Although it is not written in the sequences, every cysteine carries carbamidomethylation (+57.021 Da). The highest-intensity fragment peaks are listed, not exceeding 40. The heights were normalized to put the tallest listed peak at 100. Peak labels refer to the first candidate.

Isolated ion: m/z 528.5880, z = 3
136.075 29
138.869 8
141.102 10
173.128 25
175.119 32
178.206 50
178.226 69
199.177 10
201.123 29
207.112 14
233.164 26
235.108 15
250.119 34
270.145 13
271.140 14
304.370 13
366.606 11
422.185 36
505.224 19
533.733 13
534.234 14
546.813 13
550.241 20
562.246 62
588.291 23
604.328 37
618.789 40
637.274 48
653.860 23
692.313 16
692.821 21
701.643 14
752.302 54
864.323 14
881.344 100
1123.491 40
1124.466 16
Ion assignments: 175.119 y1 | 422.185 y3 | 550.241 y4 | 637.274 y5 | 752.302 y6 | 881.344 y7 | 1123.491 y8 | 562.246 y8 2+ | 618.789 y9 2+ | 692.313 y10 2+ | 201.123 b2 | 864.323 y7-NH3 | 173.128 a2 | 207.112 internal-SF-CO | 235.108 internal-SF | 692.821 y10 2+ isotope
Candidate peptides:
1. LSFLK[GG]EDSQSCR 0.99
Chemical formula: C65H106N20O24S
Mass error: +0.8 ppm
Matched intensity: 55%
Bonds covered: 9 of 11
Source protein: MMS19 nucleotide excision repair protein homolog (MMS19, Q96T76)
Organism: Homo sapiens
Stretches of unproven order: L1-S2, S10-C11

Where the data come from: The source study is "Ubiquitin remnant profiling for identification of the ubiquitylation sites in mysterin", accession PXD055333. The sample was sourced from Homo sapiens. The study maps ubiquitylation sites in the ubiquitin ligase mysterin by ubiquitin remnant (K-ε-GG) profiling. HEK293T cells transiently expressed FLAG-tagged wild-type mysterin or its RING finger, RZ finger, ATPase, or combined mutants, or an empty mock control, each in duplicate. Digestion protease: trypsin. MS instrument: Orbitrap Fusion Lumos | fragmentation: HCD.